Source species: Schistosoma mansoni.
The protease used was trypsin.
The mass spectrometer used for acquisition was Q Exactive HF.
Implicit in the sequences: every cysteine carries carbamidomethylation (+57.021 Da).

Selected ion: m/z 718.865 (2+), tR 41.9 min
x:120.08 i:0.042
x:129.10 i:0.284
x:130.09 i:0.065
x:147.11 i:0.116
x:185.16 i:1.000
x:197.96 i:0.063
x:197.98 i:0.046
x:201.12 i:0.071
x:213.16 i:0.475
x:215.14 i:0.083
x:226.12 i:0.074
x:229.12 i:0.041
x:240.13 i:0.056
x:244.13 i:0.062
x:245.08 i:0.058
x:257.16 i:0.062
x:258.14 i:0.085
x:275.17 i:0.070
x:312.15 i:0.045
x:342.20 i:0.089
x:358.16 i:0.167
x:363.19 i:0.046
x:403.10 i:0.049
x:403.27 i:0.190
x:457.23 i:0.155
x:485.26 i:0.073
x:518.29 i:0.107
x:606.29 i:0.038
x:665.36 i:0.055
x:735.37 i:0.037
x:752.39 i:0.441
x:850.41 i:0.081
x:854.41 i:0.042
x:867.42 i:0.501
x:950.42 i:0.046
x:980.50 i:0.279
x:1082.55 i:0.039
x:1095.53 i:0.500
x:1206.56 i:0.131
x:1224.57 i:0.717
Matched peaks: 120.08 = immonium F, 129.10 = y1-H2O, 130.09 = y1-NH3, 147.11 = y1, 185.16 = a2, 201.12 = int DI-CO, 213.16 = b2, 229.12 = int DI, 244.13 = int DK, 245.08 = int ED, 257.16 = y2-H2O, 258.14 = y2-NH3, 275.17 = y2, 342.20 = b3, 358.16 = int LED, 403.27 = y3, 457.23 = b4, 518.29 = y4, 665.36 = y5, 735.37 = y6-NH3, 752.39 = y6, 867.42 = y7, 980.50 = y8, 1095.53 = y9, 1206.56 = y10-H2O, 1224.57 = y10
Candidate peptides:
#1 VLEDIDSFDKQK, very high
Molecular formula: C63H101N15O23 | Calculated mass: 1435.7195 Da | Measured neutral mass: 1435.715 Da